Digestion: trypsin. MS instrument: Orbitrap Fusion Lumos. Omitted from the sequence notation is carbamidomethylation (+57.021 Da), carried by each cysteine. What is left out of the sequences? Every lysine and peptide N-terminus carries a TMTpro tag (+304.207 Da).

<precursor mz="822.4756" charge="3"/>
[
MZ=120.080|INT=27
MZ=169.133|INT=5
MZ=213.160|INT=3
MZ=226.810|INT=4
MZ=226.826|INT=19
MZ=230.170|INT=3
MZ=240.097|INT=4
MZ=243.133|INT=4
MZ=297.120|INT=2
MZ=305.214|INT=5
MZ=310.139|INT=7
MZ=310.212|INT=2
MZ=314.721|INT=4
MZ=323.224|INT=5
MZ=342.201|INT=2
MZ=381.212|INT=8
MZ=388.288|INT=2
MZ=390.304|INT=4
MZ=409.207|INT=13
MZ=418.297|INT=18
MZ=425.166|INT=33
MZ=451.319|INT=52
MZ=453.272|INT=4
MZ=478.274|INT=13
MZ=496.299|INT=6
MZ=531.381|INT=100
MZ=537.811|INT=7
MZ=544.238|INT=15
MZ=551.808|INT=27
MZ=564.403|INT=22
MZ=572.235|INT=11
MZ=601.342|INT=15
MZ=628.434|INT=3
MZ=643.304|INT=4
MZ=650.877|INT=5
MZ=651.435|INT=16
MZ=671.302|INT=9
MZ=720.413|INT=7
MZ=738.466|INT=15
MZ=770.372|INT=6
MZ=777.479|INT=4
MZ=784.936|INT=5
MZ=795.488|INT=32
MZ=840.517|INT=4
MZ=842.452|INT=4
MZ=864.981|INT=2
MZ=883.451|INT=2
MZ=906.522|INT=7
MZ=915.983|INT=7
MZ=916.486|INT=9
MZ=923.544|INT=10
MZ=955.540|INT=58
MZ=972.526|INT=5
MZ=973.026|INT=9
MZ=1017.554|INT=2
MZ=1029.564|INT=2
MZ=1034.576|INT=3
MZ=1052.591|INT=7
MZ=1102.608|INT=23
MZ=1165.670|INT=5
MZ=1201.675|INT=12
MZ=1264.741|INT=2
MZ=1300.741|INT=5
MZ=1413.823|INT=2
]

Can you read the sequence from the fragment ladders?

The 3+ precursor at m/z 822.4756 corresponds to a neutral mass of 2464.405 Da.

y series (read from the C-terminus; start 19.018, water plus a proton):
y1 451.319: +432.301 = K(+304.21)
y2 564.403: +113.084 = L/I
y3 651.435: +87.032 = S
y4 738.466: +87.031 = S
y5 795.488: +57.022 = G
y6 923.544: +128.056 = Q
y7 1052.591: +129.047 = E
y8 1165.670: +113.079 = L/I
y9 1264.741: +99.071 = V
Final y -> MH+: 1200.67 = residues not identified by this step

Start at 1.007 (a proton) and follow the b series from the N-terminus:
b1 418.297: +417.290 = L/I with the terminal +304.21
b2 531.381: +113.084 = L/I
b3 628.434: +97.053 = P
b5 840.517: +212.083 = maybe D + P; order not shown
b6 955.540: +115.023 = D
b7 1102.608: +147.068 = F
b8 1201.675: +99.067 = V
b9 1300.741: +99.066 = V
b10 1413.823: +113.082 = L/I

From these steps alone: LLP[gap 212.083]DFVVLEQGSSLK. Read L as L or I.

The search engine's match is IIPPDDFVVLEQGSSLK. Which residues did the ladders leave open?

- PD: calculated 212.080, observed 212.083
Its calculated mass is 2464.407 Da, and the precursor gives 2464.405.

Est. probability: 99%
Fragment annotation: 451.32 [y1]; 564.40 [y2]; 651.44 [y3]; 738.47 [y4]; 795.49 [y5]; 923.54 [y6]; 1052.59 [y7]; 1165.67 [y8]; 1264.74 [y9]; 418.30 [b1]; 531.38 [b2]; 628.43 [b3]; 840.52 [b5]; 955.54 [b6]; 1102.61 [b7]; 1201.68 [b8]; 1300.74 [b9]; 1413.82 [b10]; 777.48 [y5-18]; 906.52 [y6-17]; 453.27 [y6-18^2]; 1034.58 [y7-18]; 390.30 [a1]; 213.16 [int. VL]; 243.13 [int. LE]; 310.14 [int. PPD]; 342.20 [int. VLE]; 425.17 [int. PPDD]; 572.24 [int. PPDDF]; 671.30 [int. PPDDFV]; 120.08 [imm F]; 305.21 [intact tag]